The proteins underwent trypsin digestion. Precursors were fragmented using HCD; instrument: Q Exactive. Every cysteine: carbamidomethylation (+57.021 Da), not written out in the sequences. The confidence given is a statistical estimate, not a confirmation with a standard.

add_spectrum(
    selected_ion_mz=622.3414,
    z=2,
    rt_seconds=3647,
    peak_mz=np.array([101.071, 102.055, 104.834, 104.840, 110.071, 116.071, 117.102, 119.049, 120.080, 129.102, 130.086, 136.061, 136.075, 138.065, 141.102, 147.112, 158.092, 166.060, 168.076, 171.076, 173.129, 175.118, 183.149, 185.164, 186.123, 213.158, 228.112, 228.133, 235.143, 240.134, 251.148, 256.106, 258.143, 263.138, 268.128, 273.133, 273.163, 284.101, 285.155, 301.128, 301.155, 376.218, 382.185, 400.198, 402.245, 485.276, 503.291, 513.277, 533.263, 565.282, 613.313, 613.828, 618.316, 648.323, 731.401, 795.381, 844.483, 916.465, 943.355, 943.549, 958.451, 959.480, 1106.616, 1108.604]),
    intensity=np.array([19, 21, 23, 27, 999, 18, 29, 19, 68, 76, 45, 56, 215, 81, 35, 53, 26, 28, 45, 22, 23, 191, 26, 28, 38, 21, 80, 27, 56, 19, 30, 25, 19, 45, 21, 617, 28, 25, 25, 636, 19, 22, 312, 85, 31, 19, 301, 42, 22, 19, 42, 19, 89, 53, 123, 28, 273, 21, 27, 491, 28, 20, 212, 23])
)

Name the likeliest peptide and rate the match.
HYVLIDTAGVR
Match probability: 99%

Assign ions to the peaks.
[(110.071, "imm H"), (136.075, "imm Y"), (158.092, "y1-NH3"), (175.118, "y1"), (185.164, "internal-VL-CO"), (213.158, "internal-VL"), (228.133, "internal-AGV"), (235.143, "internal-YV-CO"), (263.138, "internal-YV"), (273.133, "a2"), (301.128, "b2"), (376.218, "internal-YVL"), (382.185, "b3-H2O"), (400.198, "b3"), (402.245, "y4"), (485.276, "y5-H2O"), (503.291, "y5"), (513.277, "b4"), (613.828, "prec-NH3++"), (618.316, "y6"), (731.401, "y7"), (844.483, "y8"), (943.549, "y9"), (1106.616, "y10")]

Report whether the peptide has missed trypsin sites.
Zero.

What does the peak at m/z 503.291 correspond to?
The identity of the m/z 503.291 peak is y5: the last 5 residues (TAGVR), charge 1+.

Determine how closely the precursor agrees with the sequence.
The calculated value is m/z 622.3433, and the resulting error is -3.1 ppm.